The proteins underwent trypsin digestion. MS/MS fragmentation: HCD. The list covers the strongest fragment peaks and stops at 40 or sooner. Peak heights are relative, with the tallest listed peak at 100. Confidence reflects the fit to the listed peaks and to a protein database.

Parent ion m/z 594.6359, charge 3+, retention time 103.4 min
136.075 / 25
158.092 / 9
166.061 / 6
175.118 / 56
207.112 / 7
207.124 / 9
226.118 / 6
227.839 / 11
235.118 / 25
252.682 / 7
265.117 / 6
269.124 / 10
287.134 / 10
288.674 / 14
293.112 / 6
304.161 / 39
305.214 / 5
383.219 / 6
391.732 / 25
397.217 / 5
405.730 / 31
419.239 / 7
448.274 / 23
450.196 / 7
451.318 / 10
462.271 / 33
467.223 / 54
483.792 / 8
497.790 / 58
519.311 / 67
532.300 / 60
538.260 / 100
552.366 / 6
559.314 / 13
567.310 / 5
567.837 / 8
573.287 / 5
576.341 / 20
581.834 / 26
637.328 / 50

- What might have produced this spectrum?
  (tmtpro)-RDPHLAC(triox)VAYER [probable]

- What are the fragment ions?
  175.118 [y1] | 304.161 [y2] | 467.223 [y3] | 538.260 [y4] | 637.328 [y5] | 576.341 [b2] | 288.674 [b2^2+] | 405.730 [b4^2+] | 462.271 [b5^2+] | 497.790 [b6^2+] | 573.287 [b7^2+] | 158.092 [y1-NH3] | 287.134 [y2-NH3] | 450.196 [y3-NH3] | 559.314 [b2-NH3] | 397.217 [b4-NH3^2+] | 207.124 [PH-CO internal] | 235.118 [PH internal] | 265.117 [YE-CO internal] | 293.112 [YE internal] | 419.239 [PHLA internal] | 136.075 [imm. Y] | 305.214 [intact tag]

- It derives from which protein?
  Clathrin heavy chain 2 (CLTCL1, P53675), residues 912 to 923 (other genes whose proteins hold it: 1).

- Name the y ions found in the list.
  y1, y2, y3, y4 and y5.

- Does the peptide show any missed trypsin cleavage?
  1 left uncut: after R1.